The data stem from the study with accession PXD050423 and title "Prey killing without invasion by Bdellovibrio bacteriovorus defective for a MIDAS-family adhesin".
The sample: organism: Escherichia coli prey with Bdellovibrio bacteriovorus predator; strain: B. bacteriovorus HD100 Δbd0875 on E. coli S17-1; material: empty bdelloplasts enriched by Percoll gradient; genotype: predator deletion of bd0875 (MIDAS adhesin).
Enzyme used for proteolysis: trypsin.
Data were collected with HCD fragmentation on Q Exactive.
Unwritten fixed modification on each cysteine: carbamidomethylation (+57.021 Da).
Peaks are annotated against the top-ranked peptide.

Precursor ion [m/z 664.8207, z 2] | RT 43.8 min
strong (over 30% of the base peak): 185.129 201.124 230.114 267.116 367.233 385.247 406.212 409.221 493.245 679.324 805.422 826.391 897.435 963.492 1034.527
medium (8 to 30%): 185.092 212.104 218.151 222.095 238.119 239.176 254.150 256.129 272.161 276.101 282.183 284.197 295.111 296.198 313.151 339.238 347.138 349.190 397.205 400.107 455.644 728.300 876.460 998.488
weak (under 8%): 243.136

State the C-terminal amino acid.
The residue is lysine (K).

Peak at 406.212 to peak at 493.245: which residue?
That is a gap of 87.033, so it matches serine (S) (residue mass 87.032).

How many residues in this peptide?
Length: 13 residues.

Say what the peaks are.
218.15 y2, 349.19 y3, 406.21 y4, 493.25 y5, 679.32 y6, 826.39 y7, 897.44 y8, 998.49 y9, 230.11 b3, 201.12 y2-NH3, 212.10 b3-H2O, 313.15 b4-H2O, 276.10 internal SGM, 347.14 internal SGMA

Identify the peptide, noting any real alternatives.
SAATTAFWSGMAK, probability 99%

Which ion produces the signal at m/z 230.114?
That's b3 at m/z 230.114, in other words the first 3 residues (SAA), charge 1+.

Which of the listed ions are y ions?
y2, y3, y4, y5, y6, y7, y8 and y9.